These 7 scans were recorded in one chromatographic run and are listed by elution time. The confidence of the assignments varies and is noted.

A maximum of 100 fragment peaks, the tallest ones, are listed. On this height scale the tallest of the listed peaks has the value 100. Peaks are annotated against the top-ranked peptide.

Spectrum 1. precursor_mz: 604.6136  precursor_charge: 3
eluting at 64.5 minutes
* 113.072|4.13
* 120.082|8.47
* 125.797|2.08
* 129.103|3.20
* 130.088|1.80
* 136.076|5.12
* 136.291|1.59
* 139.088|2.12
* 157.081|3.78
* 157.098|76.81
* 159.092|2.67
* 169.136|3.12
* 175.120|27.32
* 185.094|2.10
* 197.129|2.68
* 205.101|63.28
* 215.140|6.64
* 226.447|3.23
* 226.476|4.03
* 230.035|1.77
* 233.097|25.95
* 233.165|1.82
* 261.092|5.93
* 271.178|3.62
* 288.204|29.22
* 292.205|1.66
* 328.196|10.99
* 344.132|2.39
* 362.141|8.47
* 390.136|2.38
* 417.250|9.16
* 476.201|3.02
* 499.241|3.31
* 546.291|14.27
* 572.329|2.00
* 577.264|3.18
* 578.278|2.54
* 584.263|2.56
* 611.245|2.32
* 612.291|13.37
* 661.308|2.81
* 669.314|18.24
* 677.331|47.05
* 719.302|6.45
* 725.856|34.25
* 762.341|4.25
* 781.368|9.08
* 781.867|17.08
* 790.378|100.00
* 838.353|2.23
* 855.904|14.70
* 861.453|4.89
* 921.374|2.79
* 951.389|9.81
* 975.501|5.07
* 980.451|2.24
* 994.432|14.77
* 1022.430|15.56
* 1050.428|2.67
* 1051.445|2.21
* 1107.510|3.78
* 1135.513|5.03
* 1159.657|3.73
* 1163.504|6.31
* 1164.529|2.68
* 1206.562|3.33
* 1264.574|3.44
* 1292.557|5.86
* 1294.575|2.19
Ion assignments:
790.378  y13 2+
205.101  a2
677.331  y5
725.856  y12 2+
288.204  y2
175.120  y1
233.097  b2
669.314  y11 2+
781.867  y13-NH3 2+
1022.430  b9
994.432  a9
855.904  y14 2+
546.291  y4
612.291  y10 2+
951.389  b8
417.250  y3
781.368  y13-H2O 2+
362.141  b3
261.092  ME internal
975.501  y8
1135.513  b10
861.453  y7
1107.510  a10
271.178  y2-NH3
344.132  b3-H2O
390.136  MEE internal
Likeliest peptide: TMEINPENAIMEELR with a sodium ion in place of a proton (+21.982 Da) (unlocalised)
Probability: 90%

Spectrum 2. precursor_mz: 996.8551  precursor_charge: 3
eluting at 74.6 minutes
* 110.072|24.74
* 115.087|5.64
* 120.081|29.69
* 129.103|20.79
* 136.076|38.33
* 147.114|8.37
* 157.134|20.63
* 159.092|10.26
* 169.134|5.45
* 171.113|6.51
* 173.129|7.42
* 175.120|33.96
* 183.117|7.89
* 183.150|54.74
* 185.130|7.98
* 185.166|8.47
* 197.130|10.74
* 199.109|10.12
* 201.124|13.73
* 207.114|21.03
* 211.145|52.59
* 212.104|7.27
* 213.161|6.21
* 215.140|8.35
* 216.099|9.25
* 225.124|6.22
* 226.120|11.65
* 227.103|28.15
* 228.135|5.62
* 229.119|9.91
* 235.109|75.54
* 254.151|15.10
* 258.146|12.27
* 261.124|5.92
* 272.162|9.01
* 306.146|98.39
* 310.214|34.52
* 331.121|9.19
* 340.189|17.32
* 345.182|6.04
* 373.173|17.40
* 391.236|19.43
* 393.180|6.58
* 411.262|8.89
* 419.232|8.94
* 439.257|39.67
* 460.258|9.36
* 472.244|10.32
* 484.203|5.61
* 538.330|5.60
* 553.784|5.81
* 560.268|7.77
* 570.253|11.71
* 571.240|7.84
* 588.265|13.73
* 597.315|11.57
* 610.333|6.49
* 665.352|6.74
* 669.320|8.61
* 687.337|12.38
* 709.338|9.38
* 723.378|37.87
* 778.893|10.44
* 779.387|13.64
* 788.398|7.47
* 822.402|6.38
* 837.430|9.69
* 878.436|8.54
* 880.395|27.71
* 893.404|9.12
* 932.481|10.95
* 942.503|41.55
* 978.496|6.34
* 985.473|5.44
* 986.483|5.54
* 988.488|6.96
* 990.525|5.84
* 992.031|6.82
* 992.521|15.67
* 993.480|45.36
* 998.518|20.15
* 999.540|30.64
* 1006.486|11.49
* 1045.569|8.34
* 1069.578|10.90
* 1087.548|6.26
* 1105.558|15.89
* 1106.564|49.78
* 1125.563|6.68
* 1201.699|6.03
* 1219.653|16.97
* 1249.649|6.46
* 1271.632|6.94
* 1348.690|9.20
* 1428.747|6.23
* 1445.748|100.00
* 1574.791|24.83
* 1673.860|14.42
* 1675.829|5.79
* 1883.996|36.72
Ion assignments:
1445.748  y13
306.146  b3
235.109  b2
183.150  PI-CO internal
211.145  PI internal
1106.564  y10
993.480  y9
942.503  y17 2+
439.257  PIVE internal
136.076  imm Y
723.378  y13 2+
1883.996  y17
310.214  LVP internal
175.120  y1
227.103  EP internal
880.395  y8
1574.791  y14
110.072  imm H
207.114  a2
157.134  AI-CO internal
391.236  a4
373.173  DSGL internal
340.189  PEI internal
1219.653  y11
1105.558  b11
254.151  AIS-H2O internal
1673.860  y15
201.124  IS internal
779.387  y14-NH3 2+
258.146  SGL internal
597.315  y5
1006.486  b10
197.130  VP internal
778.893  y14-H2O 2+
199.109  EP-CO internal
229.119  VE internal
837.430  y15 2+
460.258  y4
216.099  SQ internal
1348.690  y12
893.404  b9
272.162  AIS internal
419.232  b4
185.166  LV-CO internal
185.130  AI internal
173.129  IS-CO internal
988.488  b10-H2O
992.031  y18 2+
665.352  PIVEPE internal
171.113  GL internal
610.333  y11 2+
978.496  a10
1087.548  b11-H2O
213.161  LV internal
553.784  y10 2+
169.134  VP-CO internal
Likeliest peptide: YAAISQDSGLVPIVEPEILLD[Dehydrated]GEHGIDR
Probability: 55%
Other possibilities: YAAISQDSGLVPIVEPEILLDGE[Dehydrated]HGIDR (prob. 30%)
Too few site-determining ions to place the modification firmly.

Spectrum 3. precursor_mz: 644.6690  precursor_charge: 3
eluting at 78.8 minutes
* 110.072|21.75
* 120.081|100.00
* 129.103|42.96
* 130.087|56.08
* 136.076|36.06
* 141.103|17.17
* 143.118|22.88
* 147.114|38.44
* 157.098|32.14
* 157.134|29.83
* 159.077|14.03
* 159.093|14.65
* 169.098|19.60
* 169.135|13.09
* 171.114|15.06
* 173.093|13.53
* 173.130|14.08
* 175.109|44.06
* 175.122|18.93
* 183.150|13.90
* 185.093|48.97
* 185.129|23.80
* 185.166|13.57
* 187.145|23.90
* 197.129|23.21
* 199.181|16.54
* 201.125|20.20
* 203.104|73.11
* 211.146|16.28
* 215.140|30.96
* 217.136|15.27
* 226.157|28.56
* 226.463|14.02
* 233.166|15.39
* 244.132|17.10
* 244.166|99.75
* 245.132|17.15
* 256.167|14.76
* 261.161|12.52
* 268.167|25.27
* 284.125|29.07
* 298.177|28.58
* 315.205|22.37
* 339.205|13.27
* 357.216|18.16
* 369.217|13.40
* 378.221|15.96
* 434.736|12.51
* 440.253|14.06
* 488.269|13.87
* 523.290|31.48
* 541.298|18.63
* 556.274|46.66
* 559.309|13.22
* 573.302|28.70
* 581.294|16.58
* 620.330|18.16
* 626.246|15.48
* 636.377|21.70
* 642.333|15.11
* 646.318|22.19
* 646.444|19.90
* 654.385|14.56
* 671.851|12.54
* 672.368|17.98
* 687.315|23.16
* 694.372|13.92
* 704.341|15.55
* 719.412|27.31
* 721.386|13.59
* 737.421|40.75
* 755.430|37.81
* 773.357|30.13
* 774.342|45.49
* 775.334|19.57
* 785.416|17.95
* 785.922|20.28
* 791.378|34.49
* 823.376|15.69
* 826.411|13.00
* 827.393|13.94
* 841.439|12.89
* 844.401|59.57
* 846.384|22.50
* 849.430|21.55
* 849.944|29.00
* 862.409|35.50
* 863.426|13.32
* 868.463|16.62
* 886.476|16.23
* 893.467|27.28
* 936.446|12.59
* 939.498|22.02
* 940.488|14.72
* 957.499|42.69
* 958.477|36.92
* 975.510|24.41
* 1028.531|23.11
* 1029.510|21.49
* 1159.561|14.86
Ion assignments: none
Likeliest peptide: no reliable match

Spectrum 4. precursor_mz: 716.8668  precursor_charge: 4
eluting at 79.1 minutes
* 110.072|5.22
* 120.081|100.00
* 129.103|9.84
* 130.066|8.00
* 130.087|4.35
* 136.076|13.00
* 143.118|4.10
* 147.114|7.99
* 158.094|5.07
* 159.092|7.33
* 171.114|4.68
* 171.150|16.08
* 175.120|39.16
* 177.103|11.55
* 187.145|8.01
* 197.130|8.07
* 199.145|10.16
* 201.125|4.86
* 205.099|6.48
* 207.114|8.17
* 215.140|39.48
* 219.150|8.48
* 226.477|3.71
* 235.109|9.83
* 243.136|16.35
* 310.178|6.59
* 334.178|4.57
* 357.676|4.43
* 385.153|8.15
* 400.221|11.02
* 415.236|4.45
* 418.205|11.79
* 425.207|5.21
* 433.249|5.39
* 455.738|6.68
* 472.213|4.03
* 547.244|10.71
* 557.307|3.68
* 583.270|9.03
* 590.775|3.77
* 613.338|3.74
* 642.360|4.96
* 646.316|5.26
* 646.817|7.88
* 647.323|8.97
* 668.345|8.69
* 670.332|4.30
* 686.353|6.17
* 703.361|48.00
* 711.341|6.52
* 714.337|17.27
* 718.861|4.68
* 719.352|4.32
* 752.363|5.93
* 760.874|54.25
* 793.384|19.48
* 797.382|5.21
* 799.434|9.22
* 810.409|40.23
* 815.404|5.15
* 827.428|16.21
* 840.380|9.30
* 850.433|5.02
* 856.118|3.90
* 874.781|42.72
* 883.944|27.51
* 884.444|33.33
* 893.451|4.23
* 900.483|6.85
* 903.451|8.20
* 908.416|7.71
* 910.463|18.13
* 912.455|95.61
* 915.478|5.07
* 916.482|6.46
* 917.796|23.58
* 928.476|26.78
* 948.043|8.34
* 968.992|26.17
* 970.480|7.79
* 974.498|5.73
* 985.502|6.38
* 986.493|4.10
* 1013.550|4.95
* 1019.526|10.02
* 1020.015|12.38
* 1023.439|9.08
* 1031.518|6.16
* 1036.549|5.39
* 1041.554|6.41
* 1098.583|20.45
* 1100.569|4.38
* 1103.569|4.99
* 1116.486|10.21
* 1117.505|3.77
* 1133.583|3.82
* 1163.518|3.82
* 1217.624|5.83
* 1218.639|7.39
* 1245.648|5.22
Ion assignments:
120.081  imm F
912.455  y15 2+
760.874  y12 2+
703.361  y11 2+
874.781  y22 3+
810.409  y13 2+
215.140  a2
175.120  y1
884.444  y14 2+ isotope
883.944  y14 2+
928.476  b8
968.992  y16 2+
917.796  y23 3+
1098.583  b10
793.384  y6
910.463  b8-H2O
714.337  b6
243.136  b2
827.428  b7
418.205  y3
177.103  GF-CO internal
547.244  y4
1019.526  y17 2+
799.434  a7
1023.439  y8
647.323  y10 2+ isotope
903.451  y15-H2O 2+
646.817  y10 2+
908.416  y7
1218.639  y20 2+
900.483  a8
455.738  b8-H2O 2+
205.099  GF internal
1041.554  b9
686.353  a6
752.363  y12-NH3 2+
1036.549  b18 2+
646.316  y5
1245.648  b11
158.094  y1-NH3
171.114  LG internal
357.676  b6 2+
143.118  LG-CO internal
472.213  EGER internal
Likeliest peptide: LEGERD[Methyl]ITLGFVDLLRDDFVEQDR
Probability: 40%
Other possibilities: LEGER[Methyl]DITLGFVDLLRDDFVEQDR (prob. 25%); LEGE[Methyl]RDITLGFVDLLRDDFVEQDR (prob. 25%)
Too few site-determining ions to place the modification firmly.

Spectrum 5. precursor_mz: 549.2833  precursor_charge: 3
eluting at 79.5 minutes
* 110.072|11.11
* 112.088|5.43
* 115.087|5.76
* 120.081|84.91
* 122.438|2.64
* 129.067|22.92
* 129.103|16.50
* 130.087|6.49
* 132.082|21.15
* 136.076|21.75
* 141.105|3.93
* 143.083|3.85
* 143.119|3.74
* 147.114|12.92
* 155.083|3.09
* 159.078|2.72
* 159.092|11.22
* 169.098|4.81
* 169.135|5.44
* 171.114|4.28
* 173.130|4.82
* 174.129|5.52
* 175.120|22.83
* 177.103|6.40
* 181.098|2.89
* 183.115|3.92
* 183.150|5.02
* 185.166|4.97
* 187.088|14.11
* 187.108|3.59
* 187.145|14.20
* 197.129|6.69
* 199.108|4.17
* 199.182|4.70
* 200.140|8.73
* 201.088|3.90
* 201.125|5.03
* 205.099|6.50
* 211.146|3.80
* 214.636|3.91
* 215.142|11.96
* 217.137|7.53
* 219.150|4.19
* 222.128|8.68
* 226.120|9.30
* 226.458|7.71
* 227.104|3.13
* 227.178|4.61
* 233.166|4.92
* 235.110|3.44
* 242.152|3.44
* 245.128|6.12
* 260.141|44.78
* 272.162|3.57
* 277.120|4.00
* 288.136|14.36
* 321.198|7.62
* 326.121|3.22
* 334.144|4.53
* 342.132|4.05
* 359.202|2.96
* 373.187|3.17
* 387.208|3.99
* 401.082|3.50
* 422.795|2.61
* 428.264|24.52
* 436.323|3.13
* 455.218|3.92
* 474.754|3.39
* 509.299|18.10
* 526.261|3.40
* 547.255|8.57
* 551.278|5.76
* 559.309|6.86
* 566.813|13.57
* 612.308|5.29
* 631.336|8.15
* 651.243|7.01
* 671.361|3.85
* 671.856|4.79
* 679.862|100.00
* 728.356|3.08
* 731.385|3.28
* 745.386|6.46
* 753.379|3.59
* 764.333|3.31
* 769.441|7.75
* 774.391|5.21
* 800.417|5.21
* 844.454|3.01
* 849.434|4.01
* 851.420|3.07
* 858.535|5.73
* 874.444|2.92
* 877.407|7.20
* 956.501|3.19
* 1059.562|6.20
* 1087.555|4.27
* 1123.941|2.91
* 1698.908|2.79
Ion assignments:
679.862  y12 2+
260.141  a2
428.264  y4
175.120  y1
288.136  b2
566.813  y10 2+
159.092  imm W
631.336  y11 2+
769.441  y7
877.407  b7
651.243  b5
559.309  y5
112.088  imm R-NH3
1087.555  b9
214.636  y4 2+
764.333  b6
Likeliest peptide: TWPEDILPLMPVGR plus a sodium ion in place of a proton (+21.982 Da), site not determined
Probability: 90%

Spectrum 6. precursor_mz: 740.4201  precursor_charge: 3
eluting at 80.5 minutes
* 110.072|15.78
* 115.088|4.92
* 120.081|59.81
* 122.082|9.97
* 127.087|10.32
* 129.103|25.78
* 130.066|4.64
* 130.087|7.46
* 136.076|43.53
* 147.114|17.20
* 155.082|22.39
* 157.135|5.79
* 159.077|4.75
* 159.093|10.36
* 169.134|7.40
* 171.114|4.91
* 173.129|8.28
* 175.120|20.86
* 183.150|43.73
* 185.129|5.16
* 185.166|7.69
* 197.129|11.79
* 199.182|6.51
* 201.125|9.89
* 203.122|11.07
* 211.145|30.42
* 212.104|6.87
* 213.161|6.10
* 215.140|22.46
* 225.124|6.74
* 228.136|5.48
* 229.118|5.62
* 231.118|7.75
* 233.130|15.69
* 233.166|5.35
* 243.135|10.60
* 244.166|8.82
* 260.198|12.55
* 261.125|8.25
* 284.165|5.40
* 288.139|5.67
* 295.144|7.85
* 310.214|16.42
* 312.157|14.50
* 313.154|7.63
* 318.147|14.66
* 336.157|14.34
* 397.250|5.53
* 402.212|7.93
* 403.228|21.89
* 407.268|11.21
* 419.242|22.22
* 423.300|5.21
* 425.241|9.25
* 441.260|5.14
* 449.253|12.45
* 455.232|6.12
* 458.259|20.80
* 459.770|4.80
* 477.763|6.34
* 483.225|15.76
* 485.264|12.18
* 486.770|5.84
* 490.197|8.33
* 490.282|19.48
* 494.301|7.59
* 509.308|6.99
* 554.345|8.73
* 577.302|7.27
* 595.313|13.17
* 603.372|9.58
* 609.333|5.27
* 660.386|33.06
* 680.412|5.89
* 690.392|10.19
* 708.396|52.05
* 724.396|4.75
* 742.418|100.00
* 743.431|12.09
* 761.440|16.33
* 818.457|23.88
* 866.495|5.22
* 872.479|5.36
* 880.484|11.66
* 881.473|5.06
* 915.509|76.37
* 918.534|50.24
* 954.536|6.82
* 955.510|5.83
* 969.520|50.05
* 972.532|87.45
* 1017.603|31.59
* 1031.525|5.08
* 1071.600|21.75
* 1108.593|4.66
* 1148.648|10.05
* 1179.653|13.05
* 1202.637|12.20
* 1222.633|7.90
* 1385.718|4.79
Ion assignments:
972.532  y10
915.509  y9
120.081  imm F
708.396  b7
918.534  b9
183.150  a2
660.386  y6
1017.603  b10
211.145  b2
818.457  y8
155.082  GP internal
419.242  y3
1071.600  y11
175.120  y1
458.259  y9 2+
490.282  y4
310.214  b3
761.440  y7
312.157  PVD internal
595.313  PVDPSV internal
449.253  y9-H2O 2+
1202.637  y12
743.431  y7-H2O
197.129  PV internal
203.122  VM-CO internal
127.087  GP-CO internal
690.392  b7-H2O
1148.648  b11
425.241  b4
402.212  y3-NH3
231.118  VM internal
185.166  IV-CO internal
313.154  GPGT internal
494.301  PSVPI internal
169.134  PV-CO internal
212.104  GPG internal
477.763  y10-H2O 2+
213.161  IV internal
486.770  y10 2+
955.510  y19 2+
157.135  LA-CO internal
288.139  MVG internal
397.250  a4
609.333  b6
185.129  LA internal
171.114  GL internal
159.077  GT internal
Likeliest peptide: LPVDPSVPIVMVGPGTGLAPFR
Probability: 90%
Precursor error: +9.0 ppm
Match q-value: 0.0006
Order not fixed by the main ion series: L1-P2, P5-S6, P8-I9, G17-L18, P20-F21

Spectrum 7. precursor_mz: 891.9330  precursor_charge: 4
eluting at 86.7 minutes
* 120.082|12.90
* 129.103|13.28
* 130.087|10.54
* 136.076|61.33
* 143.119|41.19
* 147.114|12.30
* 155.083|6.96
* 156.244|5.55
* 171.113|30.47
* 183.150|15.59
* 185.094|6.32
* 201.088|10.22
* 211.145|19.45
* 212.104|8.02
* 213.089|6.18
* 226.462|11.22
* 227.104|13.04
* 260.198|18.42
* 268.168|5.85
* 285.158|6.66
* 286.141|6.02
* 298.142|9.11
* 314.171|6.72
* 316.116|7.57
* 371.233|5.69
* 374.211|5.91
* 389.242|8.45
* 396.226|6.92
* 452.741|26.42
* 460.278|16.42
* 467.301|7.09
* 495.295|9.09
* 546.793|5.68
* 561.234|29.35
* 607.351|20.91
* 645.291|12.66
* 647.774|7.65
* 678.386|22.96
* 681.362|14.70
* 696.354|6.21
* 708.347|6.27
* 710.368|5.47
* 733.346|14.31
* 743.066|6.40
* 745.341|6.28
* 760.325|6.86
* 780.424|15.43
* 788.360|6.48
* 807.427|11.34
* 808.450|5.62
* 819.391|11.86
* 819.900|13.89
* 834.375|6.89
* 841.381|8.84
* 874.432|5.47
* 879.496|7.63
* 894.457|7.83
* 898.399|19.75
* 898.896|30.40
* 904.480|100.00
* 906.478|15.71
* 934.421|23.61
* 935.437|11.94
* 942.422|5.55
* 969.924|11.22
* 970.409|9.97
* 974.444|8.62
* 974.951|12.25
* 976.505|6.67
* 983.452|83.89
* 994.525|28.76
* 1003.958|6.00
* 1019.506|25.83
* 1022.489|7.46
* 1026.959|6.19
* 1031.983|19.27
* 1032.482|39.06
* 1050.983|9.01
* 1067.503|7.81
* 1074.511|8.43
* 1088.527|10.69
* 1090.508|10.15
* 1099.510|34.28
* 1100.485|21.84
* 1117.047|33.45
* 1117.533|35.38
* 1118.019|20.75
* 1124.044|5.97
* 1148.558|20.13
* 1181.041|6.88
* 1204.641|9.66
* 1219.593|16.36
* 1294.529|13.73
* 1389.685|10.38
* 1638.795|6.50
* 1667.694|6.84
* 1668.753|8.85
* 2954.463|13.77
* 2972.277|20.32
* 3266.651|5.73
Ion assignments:
904.480  y8
136.076  imm Y
143.119  a2
1099.510  y21 2+
171.113  b2
994.525  b11
452.741  y8 2+
1019.506  y9
678.386  y6
607.351  y5
1148.558  y10
211.145  PL internal
260.198  y2
460.278  y4
1219.593  y11
183.150  PL-CO internal
780.424  b9
681.362  b8
129.103  y1-H2O
227.104  PE internal
120.082  imm F
645.291  PEAFAE internal
147.114  y1
807.427  y7
130.087  y1-NH3
1389.685  y13
201.088  AE internal
1090.508  y21-H2O 2+
298.142  PEA internal
495.295  b6
1050.983  y20 2+
389.242  y3
212.104  GGP internal
879.496  b10
316.116  AED internal
467.301  a6
155.083  GP internal
1181.041  y22 2+
314.171  VVD internal
976.505  b11-H2O
285.158  b4
185.094  DP-CO internal
213.089  DP internal
286.141  GEV internal
374.211  PLY internal
268.168  GPL internal
371.233  y3-H2O
Likeliest peptide: VAGGPLGEVVDPLYPGGSFDPLGLAEDPEAFAELK with a potassium ion in place of a proton (+37.956 Da) (unlocalised)
Probability: 90%

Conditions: The peptides result from digestion with trypsin. Fragment ions were generated by HCD.